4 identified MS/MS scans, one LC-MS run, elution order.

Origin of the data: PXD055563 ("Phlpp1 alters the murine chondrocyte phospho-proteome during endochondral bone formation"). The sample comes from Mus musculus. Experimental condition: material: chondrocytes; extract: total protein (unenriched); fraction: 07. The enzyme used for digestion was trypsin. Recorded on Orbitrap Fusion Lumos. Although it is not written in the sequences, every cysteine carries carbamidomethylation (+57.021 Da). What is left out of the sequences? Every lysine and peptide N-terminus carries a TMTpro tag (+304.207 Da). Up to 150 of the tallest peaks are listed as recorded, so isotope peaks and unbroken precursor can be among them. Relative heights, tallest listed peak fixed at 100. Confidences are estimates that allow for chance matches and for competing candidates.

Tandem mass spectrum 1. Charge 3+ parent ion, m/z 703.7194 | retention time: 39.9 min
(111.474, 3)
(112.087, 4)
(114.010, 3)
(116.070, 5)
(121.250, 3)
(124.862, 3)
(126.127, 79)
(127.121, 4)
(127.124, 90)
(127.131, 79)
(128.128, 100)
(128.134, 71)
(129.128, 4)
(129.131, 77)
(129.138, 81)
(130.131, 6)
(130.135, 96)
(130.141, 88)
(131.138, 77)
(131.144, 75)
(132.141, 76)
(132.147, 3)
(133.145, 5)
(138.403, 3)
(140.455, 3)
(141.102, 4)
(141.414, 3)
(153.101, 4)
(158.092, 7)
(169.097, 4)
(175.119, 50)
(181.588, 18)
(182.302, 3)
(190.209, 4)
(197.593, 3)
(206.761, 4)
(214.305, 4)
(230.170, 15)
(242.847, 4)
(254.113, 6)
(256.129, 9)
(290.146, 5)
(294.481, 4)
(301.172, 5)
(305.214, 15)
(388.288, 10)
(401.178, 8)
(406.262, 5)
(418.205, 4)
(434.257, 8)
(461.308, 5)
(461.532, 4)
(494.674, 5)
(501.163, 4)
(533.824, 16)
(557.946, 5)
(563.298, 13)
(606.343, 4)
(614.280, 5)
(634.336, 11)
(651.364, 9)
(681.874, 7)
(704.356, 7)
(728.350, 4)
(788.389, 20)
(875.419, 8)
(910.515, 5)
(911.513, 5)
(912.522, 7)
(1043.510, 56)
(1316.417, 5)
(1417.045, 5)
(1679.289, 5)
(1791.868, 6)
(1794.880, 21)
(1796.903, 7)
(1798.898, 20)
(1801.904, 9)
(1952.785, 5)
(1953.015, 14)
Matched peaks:
y1 +R	175.119
y2 +D	290.146
y3 +Q	418.205
y7	788.389
y8 +S	875.419
y10 +PA	1043.510
b1 +E	434.257
b2 +E	563.298
b3 +A	634.336
b4++ +K	533.824
y1-NH3	158.092
y3-NH3	401.178
a1	406.262
a3	606.343
int. PA-CO	141.102
int. PA	169.097
int. PAS	256.129
int. PSSVQD	614.280
immonium R-NH3	112.087
whole tag	305.214
reporter ion	126.127
reporter ion	127.121
reporter ion	127.124
reporter ion	127.131
reporter ion	128.128
reporter ion	128.134
reporter ion	129.128
reporter ion	129.131
reporter ion	129.138
reporter ion	130.131
reporter ion	130.135
reporter ion	130.141
reporter ion	131.138
reporter ion	131.144
reporter ion	132.141
reporter ion	132.147
reporter ion	133.145
Call: EEAKPASPSSVQDR (high)
Mods: only the fixed ones | Error: +0.2 ppm | Precursor neutral mass: 2108.136 Da | Stretches of unproven order: P5-A6, P8-V11

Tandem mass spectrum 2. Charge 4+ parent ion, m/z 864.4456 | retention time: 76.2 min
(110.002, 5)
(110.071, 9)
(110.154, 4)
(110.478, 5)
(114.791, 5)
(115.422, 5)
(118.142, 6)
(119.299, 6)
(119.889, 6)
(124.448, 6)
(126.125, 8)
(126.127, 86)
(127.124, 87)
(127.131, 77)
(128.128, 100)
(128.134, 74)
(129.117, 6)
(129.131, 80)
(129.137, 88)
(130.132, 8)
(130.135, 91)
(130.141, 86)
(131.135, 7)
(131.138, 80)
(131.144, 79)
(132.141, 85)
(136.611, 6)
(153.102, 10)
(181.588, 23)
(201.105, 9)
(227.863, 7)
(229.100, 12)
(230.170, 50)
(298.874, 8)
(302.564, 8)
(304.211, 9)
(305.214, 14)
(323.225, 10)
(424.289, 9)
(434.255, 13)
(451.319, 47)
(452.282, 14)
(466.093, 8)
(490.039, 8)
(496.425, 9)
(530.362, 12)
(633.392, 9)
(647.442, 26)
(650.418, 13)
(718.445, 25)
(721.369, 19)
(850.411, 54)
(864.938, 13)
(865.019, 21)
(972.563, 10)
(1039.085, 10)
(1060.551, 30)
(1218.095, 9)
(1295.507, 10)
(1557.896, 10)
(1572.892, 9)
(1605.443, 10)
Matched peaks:
y1 +K	451.319
y3 +PV	647.442
b1 +E	434.255
b4 +ASE	721.369
b5 +E	850.411
b7 +PL	1060.551
whole tag	305.214
reporter ion	126.125
reporter ion	126.127
reporter ion	127.124
reporter ion	127.131
reporter ion	128.128
reporter ion	128.134
reporter ion	129.131
reporter ion	129.137
reporter ion	130.132
reporter ion	130.135
reporter ion	130.141
reporter ion	131.135
reporter ion	131.138
reporter ion	131.144
reporter ion	132.141
Call: EASEEPLPMETEEEDPKEEPVK (fairly high)
Mods: only the fixed ones | Error: +0.1 ppm | Precursor neutral mass: 3453.753 Da | Stretches of unproven order: A2-E4, P6-L7, P8-E19, P20-V21

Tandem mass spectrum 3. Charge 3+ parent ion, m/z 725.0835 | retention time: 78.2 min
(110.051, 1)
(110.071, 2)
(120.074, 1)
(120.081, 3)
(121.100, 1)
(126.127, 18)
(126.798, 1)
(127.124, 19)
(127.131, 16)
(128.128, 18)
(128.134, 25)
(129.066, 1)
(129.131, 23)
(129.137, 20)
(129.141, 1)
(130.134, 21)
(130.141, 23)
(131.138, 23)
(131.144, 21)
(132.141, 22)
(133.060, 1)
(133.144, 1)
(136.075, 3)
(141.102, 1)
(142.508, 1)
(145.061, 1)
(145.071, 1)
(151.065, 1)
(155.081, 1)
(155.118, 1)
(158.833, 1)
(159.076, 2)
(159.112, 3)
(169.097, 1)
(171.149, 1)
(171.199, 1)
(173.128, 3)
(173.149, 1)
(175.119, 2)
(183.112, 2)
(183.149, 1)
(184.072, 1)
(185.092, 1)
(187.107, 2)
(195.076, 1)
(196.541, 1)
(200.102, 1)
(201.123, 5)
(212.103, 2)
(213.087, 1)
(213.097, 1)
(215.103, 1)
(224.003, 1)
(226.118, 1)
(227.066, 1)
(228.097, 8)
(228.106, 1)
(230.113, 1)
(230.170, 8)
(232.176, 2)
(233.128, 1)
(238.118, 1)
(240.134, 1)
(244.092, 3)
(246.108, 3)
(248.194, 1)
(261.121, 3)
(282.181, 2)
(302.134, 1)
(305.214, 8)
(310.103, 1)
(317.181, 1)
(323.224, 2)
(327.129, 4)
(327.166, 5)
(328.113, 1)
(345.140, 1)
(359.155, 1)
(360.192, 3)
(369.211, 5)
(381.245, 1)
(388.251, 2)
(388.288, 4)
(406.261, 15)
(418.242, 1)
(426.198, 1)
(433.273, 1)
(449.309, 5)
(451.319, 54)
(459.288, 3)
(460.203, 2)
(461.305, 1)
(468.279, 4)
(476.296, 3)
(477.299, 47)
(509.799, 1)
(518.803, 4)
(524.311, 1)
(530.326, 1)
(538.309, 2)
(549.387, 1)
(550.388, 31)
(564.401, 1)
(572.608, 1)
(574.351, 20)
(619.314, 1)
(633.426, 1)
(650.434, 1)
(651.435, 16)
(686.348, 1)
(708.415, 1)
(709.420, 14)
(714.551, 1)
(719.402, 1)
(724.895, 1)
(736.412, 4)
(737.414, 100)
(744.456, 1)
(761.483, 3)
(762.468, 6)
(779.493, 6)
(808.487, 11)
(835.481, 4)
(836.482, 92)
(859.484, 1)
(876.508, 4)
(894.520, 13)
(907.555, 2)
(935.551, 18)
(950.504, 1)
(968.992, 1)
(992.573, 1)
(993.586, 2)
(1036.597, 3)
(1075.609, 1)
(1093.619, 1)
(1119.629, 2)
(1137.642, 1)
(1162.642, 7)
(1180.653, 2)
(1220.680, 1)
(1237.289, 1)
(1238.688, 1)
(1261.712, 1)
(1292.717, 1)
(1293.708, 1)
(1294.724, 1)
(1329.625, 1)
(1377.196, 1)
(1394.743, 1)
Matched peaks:
y1 +K	451.319
y2 +V	550.388
y3 +T	651.435
y4 +Q	779.493
y5 +D	894.520
y6 +V	993.586
y8 +GS	1137.642
y9 +T	1238.688
b1 +T	406.261
b2 +A	477.299
b3 +P	574.351
b4 +Y	737.414
b5 +V	836.482
b6 +V	935.551
b7 +T	1036.597
b8 +G	1093.619
b9 +S	1180.653
b11 +VD	1394.743
y3-H2O	633.426
y4-H2O	761.483
y4-NH3	762.468
y4-H2O++	381.245
y5-H2O	876.508
y8-H2O	1119.629
y9-H2O	1220.680
b2-H2O	459.288
b8-H2O	1075.609
b9-H2O	1162.642
b10-H2O	1261.712
a2	449.309
a4	709.420
a5	808.487
a6	907.555
precursor-NH3+++	719.402
int. AP-CO	141.102
int. GS	145.061
int. TG	159.076
int. SV-CO	159.112
int. AP	169.097
int. VT-CO	173.128
int. VT-H2O	183.112
int. SV	187.107
int. VT	201.123
int. QT-H2O	212.103
int. VD	215.103
int. TGS-H2O	228.097
int. QT	230.113
int. PY-CO	233.128
int. DQ	244.092
int. TGS	246.108
int. PY	261.121
int. SVD	302.134
int. DQT-H2O	327.129
int. DQT	345.140
int. GSVD	359.155
int. PYV	360.192
immonium Y	136.075
whole tag	305.214
reporter ion	126.127
reporter ion	127.124
reporter ion	127.131
reporter ion	128.128
reporter ion	128.134
reporter ion	129.131
reporter ion	129.137
reporter ion	129.141
reporter ion	130.134
reporter ion	130.141
reporter ion	131.138
reporter ion	131.144
reporter ion	132.141
reporter ion	133.144
Call: TAPYVVTGSVDQTVK (high)
Mods: only the fixed ones | Error: -0.0 ppm | Precursor neutral mass: 2172.229 Da | Stretches of unproven order: none

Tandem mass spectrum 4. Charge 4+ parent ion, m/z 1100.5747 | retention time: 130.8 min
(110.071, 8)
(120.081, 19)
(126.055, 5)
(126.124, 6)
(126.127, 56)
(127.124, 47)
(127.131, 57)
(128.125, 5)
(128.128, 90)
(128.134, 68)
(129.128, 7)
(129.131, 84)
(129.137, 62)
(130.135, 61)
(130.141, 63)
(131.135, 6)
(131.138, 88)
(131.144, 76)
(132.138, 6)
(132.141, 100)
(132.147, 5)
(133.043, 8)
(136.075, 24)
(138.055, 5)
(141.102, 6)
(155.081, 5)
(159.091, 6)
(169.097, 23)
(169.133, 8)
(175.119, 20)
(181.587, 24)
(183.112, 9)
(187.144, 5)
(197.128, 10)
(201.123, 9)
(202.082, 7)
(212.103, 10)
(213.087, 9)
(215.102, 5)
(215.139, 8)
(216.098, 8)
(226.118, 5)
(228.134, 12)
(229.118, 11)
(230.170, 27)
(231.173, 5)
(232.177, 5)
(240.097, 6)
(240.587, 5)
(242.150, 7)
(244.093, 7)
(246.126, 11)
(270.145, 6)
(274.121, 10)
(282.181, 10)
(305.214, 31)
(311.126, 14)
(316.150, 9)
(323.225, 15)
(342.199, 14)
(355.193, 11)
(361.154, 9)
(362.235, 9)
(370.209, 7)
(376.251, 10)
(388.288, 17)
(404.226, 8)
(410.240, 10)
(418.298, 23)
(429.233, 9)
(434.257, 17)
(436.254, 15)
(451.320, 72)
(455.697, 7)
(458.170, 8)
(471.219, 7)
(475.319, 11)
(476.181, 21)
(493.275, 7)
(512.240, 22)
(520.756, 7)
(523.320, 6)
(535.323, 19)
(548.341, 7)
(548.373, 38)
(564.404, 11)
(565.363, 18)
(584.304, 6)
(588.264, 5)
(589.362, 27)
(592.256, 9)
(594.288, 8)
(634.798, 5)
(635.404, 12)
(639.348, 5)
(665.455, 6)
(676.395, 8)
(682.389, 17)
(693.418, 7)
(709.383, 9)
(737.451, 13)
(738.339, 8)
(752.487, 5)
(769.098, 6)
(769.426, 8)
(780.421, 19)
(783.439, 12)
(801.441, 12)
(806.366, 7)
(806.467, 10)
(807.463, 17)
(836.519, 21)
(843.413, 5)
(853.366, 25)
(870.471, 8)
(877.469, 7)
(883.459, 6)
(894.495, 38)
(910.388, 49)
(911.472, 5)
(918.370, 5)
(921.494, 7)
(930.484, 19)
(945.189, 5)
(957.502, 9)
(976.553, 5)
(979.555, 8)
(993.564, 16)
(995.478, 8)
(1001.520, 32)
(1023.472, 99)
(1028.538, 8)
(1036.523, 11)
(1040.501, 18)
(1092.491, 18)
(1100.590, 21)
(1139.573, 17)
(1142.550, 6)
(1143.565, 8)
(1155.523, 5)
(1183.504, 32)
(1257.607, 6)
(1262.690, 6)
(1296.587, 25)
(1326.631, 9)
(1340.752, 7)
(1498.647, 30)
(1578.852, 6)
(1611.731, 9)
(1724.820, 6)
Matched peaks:
y1 +K	451.320
y2 +N	565.363
y3 +Q	693.418
y4 +N	807.463
y5 +S	894.495
y6 +V	993.564
y9 +SFI	1340.752
b1 +E	434.257
b2 +C	594.288
b4 +GS	738.339
b5 +D	853.366
b6 +G	910.388
b7 +I	1023.472
b8 +C	1183.504
b9 +I	1296.587
b11 +SD	1498.647
b12 +L	1611.731
b13 +I	1724.820
y2-NH3	548.341
y3-NH3	676.395
y5-NH3	877.469
a7	995.478
int. LPA	282.181
int. ISD	316.150
int. DLI	342.199
int. CIS	361.154
int. QQL	370.209
int. QLPA	410.240
int. ISDL	429.233
int. DVQQ	471.219
int. CISD	476.181
int. PAIQTQ	639.348
immonium F	120.081
immonium C(cam)	133.043
whole tag	305.214
reporter ion	126.124
reporter ion	126.127
reporter ion	127.124
reporter ion	127.131
reporter ion	128.125
reporter ion	128.128
reporter ion	128.134
reporter ion	129.128
reporter ion	129.131
reporter ion	129.137
reporter ion	130.135
reporter ion	130.141
reporter ion	131.135
reporter ion	131.138
reporter ion	131.144
reporter ion	132.138
reporter ion	132.141
reporter ion	132.147
Call: ECGSDGICISDLILDVQQLPAIQTQSFIVSNQNK (high)
Mods: only the fixed ones | Error: +0.0 ppm | Precursor neutral mass: 4398.270 Da | Stretches of unproven order: G3-S4, S10-D11, L14-Q25, S26-I28